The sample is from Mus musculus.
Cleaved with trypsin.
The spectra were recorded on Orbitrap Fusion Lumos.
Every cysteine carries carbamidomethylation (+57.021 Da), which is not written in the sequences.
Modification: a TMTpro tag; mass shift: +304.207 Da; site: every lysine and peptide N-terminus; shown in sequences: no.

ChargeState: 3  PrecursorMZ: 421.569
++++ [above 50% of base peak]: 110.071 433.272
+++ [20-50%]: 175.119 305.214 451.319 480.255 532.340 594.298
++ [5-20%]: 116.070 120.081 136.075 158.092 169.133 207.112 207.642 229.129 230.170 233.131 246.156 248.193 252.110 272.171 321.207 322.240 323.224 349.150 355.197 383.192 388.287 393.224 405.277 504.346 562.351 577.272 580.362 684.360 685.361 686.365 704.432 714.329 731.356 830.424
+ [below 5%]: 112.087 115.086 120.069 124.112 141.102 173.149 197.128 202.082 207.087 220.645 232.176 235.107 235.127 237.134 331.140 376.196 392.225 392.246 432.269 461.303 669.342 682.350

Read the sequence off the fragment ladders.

A precursor at m/z 421.569 with charge 3+ means a neutral mass of 1261.685 Da.

Reading the y ions from the C-terminus, with water plus a proton (19.018) as the start:
y1 175.119: +156.101 = R
y2 246.156: +71.037 = A
y3 393.224: +147.068 = F
y4 480.255: +87.031 = S
y5 594.298: +114.043 = N
y6 731.356: +137.058 = H
y7 830.424: +99.068 = V
Intact peptide (MH+) less the final y ion: 432.27 = Q with the terminal +304.21

b fragments, read from the N-terminus, starting with one proton (1.007):
b1 433.272: +432.265 = Q with the terminal +304.21
b2 532.340: +99.068 = V

For the matched peptide, QVHNSFAR, the calculated mass is 1261.685 Da.

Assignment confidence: 0.99
Fragment matches: {"Imm-H": 110.07, "Imm-R-NH3": 112.09, "Imm-F": 120.08, "y1-NH3+": 158.09, "y1+": 175.12, "int. NS": 202.08, "int. SF-CO": 207.11, "y2-NH3+": 229.13, "int. SF": 235.11, "int. VH": 237.13, "y2+": 246.16, "int. HN": 252.11, "cleaved tag": 305.21, "int. NSF-H2O": 331.14, "int. NSF": 349.15, "y3-NH3+": 376.20, "b4++": 392.23, "y3+": 393.22, "a1+": 405.28, "b1+": 433.27, "y4+": 480.26, "a2+": 504.35, "b2+": 532.34, "y5-NH3+": 577.27, "y5+": 594.30, "y6-NH3+": 714.33, "y6+": 731.36, "y7+": 830.42}